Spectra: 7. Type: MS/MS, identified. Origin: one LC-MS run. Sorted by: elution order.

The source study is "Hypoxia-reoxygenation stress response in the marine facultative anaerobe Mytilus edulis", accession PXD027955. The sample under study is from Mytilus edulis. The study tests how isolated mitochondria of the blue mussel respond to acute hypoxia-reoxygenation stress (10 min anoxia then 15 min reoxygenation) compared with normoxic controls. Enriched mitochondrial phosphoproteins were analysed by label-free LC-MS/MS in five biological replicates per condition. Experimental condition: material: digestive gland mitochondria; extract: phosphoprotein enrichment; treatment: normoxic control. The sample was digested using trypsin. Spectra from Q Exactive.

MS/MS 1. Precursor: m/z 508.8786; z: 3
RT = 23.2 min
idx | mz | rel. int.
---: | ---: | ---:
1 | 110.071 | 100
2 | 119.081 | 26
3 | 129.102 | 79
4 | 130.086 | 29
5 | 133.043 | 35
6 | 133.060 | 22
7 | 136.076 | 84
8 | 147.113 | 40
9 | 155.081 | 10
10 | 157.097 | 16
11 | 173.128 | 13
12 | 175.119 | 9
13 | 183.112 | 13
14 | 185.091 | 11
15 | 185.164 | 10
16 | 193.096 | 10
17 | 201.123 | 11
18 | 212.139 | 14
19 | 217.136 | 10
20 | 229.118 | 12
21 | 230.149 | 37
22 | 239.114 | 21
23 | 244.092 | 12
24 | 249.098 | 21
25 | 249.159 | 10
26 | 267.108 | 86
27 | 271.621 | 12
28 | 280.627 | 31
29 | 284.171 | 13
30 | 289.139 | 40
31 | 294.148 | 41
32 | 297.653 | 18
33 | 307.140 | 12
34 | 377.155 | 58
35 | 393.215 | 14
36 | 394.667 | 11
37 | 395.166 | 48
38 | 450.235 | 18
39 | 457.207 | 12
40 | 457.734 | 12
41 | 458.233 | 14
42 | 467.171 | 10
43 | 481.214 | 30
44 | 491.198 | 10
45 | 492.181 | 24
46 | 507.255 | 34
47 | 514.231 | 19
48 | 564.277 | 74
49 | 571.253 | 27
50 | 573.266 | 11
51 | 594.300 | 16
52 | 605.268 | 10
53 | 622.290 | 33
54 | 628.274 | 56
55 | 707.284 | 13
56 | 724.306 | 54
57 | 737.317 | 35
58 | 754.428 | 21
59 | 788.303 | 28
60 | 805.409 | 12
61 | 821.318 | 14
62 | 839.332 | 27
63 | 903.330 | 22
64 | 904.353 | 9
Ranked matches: {"HEQNIDC[Carbamidomethyl]GGGYM[Oxidation]K": "99%"}
Monoisotopic mass: 1523.6133 Da
Error: +0.4 ppm
Order not shown by the fragments: H1-E2, N4-I5
Ion assignments: 110.07 is H immonium; 129.10 is y1-H2O; 130.09 is y1-NH3; 133.04 is C(cam) immonium; 136.08 is Y immonium; 147.11 is y1; 201.12 is int ID-CO; 229.12 is int ID; 230.15 is y2-CH4SO; 239.11 is a2; 249.10 is b2-H2O; 267.11 is b2; 294.15 is y2; 377.16 is b3-H2O; 393.22 is y3-CH4SO; 395.17 is b3; 450.24 is y4-CH4SO; 457.21 is y3; 491.20 is b4-H2O; 492.18 is b4-NH3; 507.26 is y5-CH4SO; 514.23 is y4; 564.28 is y6-CH4SO; 571.25 is y5; 594.30 is a5; 605.27 is b5-NH3; 622.29 is b5; 628.27 is y6; 724.31 is y7-CH4SO; 737.32 is b6; 788.30 is y7; 839.33 is y8-CH4SO; 903.33 is y8

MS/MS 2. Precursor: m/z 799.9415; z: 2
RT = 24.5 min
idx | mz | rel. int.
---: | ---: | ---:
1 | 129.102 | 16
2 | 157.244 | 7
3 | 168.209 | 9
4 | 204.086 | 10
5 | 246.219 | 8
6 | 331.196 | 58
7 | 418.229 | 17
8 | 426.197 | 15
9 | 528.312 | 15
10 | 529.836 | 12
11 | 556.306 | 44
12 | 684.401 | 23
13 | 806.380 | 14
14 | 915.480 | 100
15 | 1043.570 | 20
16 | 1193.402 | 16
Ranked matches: {"KDAQIKPGTEISPSK": "90%"}
Monoisotopic mass: 1597.8675 Da
Error: +0.6 ppm
Protein's organism: Mytilus edulis
Order not shown by the fragments: K1-I5, P7-I11, P13-K15
Ion assignments: 129.10 is y1-H2O; 331.20 is y3; 418.23 is y4; 426.20 is b4-NH3; 528.31 is a5; 556.31 is b5; 684.40 is b6; 915.48 is y9; 1043.57 is y10

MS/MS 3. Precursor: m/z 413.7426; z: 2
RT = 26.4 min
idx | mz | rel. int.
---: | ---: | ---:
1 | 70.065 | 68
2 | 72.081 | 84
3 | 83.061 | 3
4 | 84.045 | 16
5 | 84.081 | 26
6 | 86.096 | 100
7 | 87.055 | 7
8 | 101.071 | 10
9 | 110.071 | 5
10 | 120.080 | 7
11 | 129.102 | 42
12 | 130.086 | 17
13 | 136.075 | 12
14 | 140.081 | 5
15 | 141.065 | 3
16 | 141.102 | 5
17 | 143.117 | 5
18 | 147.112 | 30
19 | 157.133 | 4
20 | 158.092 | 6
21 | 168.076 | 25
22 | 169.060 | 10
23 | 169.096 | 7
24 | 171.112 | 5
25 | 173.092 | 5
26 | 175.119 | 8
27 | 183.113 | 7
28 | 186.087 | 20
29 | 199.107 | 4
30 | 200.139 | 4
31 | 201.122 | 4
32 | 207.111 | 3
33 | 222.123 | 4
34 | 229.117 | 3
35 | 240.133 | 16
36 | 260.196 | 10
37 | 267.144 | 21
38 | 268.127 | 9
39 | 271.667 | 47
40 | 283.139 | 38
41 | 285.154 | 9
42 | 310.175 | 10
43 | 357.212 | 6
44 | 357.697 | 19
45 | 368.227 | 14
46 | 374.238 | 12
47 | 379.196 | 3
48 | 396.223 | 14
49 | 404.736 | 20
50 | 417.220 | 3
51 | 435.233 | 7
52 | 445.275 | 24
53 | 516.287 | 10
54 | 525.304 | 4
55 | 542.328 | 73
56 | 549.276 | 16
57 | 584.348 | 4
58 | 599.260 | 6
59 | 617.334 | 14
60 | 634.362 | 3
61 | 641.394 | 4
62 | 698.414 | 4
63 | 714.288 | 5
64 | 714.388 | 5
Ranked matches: {"QGVPANLK": "99%"}
Monoisotopic mass: 825.4709 Da
Error: -0.2 ppm
Protein's organism: Mytilus edulis
Order not shown by the fragments: none
Ion assignments: 70.07 is P immonium; 72.08 is V immonium; 84.05 is Q-NH3 immonium; 84.08 is K-NH3 immonium; 86.10 is L/I immonium; 87.06 is N immonium; 101.07 is a1; 129.10 is y1-H2O; 130.09 is y1-NH3; 141.10 is int PA-CO; 147.11 is y1; 158.09 is a2; 168.08 is b2-H2O; 169.06 is b2-NH3; 169.10 is int PA; 186.09 is b2; 260.20 is y2; 267.14 is b3-H2O; 268.13 is b3-NH3; 271.67 is y5++; 283.14 is int PAN; 285.15 is b3; 357.21 is y3-NH3; 374.24 is y3; 396.22 is int PANL; 404.74 is prec-H2O++; 435.23 is b5-H2O; 445.28 is y4; 525.30 is y5-NH3; 542.33 is y5; 549.28 is b6-H2O; 641.39 is y6; 698.41 is y7
Apparently also in the isolation window: LPTVNQR (2+, m/z 414.24): 175.12 is y1; 417.22 is y3; 516.29 is y4; 617.33 is y5; 714.39 is y6

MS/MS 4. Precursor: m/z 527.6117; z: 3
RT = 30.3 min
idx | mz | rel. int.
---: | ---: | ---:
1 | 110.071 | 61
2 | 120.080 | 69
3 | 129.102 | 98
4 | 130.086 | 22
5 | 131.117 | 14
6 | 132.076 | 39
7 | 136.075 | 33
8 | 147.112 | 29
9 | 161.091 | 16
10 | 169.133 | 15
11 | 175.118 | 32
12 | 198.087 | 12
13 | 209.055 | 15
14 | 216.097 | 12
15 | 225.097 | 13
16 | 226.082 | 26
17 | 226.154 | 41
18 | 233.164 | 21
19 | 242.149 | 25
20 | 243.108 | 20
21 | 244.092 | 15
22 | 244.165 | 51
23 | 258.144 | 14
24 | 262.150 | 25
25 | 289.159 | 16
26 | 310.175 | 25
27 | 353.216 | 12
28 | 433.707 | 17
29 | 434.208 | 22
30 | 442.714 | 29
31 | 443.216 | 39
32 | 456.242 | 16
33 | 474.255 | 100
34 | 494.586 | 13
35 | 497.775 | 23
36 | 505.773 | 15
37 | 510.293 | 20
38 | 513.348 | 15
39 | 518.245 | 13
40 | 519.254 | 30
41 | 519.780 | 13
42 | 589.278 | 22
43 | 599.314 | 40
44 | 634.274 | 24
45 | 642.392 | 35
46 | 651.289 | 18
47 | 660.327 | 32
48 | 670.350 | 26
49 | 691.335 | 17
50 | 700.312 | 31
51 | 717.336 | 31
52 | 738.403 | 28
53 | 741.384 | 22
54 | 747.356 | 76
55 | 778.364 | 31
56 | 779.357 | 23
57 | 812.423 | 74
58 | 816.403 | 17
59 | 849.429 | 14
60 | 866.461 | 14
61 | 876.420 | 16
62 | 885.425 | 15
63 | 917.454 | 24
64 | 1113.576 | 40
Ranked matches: {"NQPKPVTVQDPTEK": "99%"}
Monoisotopic mass: 1579.8206 Da
Error: -4.6 ppm
Protein's organism: Mytilus edulis
Order not shown by the fragments: N1-Q2, P3-K4, P5-V6, P11-E13
Ion assignments: 129.10 is y1-H2O; 130.09 is y1-NH3; 147.11 is y1; 225.10 is b2-H2O; 226.08 is b2-NH3; 243.11 is b2; 258.14 is y2-H2O; 456.24 is y4-H2O; 474.26 is y4; 589.28 is y5; 700.31 is y6-NH3; 717.34 is y6; 816.40 is y7; 917.45 is y8; 1113.58 is y10

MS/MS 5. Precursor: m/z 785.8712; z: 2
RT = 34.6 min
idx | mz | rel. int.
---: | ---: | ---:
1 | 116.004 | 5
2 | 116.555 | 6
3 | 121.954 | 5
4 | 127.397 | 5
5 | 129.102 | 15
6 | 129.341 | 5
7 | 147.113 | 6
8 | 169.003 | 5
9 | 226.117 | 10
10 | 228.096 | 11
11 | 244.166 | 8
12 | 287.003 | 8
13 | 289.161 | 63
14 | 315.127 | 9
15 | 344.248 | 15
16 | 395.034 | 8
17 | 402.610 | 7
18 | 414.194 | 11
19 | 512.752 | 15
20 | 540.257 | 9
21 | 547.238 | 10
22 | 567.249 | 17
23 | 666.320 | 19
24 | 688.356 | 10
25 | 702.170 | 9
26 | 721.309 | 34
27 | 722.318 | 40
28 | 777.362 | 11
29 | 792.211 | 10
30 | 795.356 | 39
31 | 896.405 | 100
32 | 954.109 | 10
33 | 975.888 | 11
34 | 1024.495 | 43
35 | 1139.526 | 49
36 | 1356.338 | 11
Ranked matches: {"STGSVDKTEVYDGGR": "99%"}
Monoisotopic mass: 1569.7271 Da
Error: +0.5 ppm
Order not shown by the fragments: S1-V5, Y11-D12, G13-R15
Ion assignments: 228.10 is b3-H2O; 289.16 is y3; 315.13 is b4-H2O; 414.19 is b5-H2O; 512.75 is y9++; 547.24 is b6; 567.25 is y5; 666.32 is y6; 777.36 is prec-NH3++; 795.36 is y7; 896.41 is y8; 1024.50 is y9; 1139.53 is y10

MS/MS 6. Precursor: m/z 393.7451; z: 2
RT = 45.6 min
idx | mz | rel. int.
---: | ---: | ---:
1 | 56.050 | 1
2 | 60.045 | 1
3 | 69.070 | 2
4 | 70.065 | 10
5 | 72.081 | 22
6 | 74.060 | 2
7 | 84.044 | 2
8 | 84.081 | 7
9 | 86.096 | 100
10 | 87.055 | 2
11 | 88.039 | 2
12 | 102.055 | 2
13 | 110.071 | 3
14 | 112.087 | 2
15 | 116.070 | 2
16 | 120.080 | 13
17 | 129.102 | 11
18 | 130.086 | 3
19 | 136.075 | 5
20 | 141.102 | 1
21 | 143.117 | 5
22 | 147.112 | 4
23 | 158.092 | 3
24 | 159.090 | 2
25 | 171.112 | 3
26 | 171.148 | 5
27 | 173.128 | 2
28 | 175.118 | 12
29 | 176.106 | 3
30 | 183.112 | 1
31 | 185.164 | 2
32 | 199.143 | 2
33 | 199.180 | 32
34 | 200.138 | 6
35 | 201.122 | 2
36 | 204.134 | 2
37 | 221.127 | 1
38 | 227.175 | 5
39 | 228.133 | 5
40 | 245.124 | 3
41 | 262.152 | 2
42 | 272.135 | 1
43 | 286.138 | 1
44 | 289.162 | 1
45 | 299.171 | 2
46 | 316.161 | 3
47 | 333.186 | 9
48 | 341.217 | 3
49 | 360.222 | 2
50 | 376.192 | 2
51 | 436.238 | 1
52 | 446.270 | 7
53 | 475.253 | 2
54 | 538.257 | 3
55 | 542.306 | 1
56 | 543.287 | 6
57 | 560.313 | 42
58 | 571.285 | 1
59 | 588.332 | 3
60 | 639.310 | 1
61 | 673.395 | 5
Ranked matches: {"LINIASR": "99%"}
Monoisotopic mass: 785.4759 Da
Error: -0.4 ppm
Protein's organism: Mytilus edulis
Order not shown by the fragments: none
Ion assignments: 60.05 is S immonium; 86.10 is L/I immonium; 87.06 is N immonium; 112.09 is R-NH3 immonium; 158.09 is y1-NH3; 175.12 is y1; 199.18 is a2; 200.14 is int IN-CO; 227.18 is b2; 228.13 is int IN; 245.12 is y2-NH3; 262.15 is y2; 299.17 is int NIA; 316.16 is y3-NH3; 333.19 is y3; 341.22 is b3; 446.27 is y4; 542.31 is y5-H2O; 543.29 is y5-NH3; 560.31 is y5; 673.40 is y6

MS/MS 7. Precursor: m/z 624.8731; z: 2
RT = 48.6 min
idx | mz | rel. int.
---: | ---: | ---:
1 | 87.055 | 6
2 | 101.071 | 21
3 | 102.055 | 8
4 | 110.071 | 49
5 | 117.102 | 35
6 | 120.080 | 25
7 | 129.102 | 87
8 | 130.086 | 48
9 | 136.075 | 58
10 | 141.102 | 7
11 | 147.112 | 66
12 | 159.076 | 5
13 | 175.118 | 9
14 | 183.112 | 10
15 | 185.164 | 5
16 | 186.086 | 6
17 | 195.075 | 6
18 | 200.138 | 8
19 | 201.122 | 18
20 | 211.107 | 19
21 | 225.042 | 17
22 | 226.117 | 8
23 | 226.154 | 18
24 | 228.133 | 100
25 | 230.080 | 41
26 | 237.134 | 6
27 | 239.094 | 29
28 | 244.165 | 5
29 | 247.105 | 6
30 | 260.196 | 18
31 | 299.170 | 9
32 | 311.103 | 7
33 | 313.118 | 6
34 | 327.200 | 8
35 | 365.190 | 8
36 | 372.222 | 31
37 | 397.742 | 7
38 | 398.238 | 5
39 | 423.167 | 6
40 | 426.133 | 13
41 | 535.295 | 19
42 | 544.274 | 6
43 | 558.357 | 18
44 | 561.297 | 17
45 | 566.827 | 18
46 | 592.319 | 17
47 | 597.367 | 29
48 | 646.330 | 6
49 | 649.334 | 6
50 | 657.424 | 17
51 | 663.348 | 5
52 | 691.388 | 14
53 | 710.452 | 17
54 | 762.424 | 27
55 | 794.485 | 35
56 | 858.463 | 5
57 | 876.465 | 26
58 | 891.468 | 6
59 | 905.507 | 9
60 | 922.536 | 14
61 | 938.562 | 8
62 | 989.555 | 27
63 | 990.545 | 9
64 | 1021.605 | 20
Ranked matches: {"VQVQHVANLIK": "99%"}
Monoisotopic mass: 1247.7350 Da
Error: -2.7 ppm
Protein's organism: Mytilus edulis
Order not shown by the fragments: V1-Q2
Ion assignments: 87.06 is N immonium; 101.07 is Q immonium; 110.07 is H immonium; 129.10 is y1-H2O; 130.09 is y1-NH3; 147.11 is y1; 186.09 is int AN; 200.14 is a2; 211.11 is b2-NH3; 228.13 is b2; 237.13 is int HV; 260.20 is y2; 299.17 is int ANL; 327.20 is b3; 365.19 is int VQH; 397.74 is y7++; 398.24 is int VANL; 558.36 is y5; 566.83 is y10-NH3++; 592.32 is b5; 657.42 is y6; 691.39 is b6; 762.42 is b7; 794.49 is y7; 858.46 is b8-H2O; 876.47 is b8; 905.51 is y8-NH3; 922.54 is y8; 989.56 is b9; 1021.61 is y9